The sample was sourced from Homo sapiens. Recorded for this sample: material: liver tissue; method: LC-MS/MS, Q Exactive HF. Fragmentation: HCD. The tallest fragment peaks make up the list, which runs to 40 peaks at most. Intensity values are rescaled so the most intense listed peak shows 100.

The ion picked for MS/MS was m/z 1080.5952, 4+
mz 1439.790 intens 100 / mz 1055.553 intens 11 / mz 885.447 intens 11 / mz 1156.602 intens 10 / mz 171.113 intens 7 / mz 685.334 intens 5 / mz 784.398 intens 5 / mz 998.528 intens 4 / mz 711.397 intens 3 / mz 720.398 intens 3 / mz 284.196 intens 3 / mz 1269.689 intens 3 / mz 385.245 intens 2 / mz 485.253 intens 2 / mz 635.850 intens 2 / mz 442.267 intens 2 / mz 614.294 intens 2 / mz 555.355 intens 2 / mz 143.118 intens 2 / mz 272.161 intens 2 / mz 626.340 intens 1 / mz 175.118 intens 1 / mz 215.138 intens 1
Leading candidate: VINLKDATSKVALVYGQMNEPPGARARVALTGLTVAEYFR
Confidence: very likely
Mods: none | Error: +5.9 ppm | Bonds covered: 11 of 39 | Observed mass: 4318.352 Da | Order not shown by the fragments: V1-R27, V28-A29, Y38-F39
Peak assignments: y1 at 175.118; y3 at 485.253; y4 at 614.294; y5 at 685.334; y6 at 784.398; y7 at 885.447; y8 at 998.528; y9 at 1055.553; y10 at 1156.602; y11 at 1269.689; y13 at 1439.790; y13++ at 720.398; y11-H2O++ at 626.340; y13-H2O++ at 711.397; int(VA-CO) at 143.118; int(VA) at 171.113; int(LT) at 215.138; int(LTG) at 272.161; int(VAL) at 284.196; int(VALT) at 385.245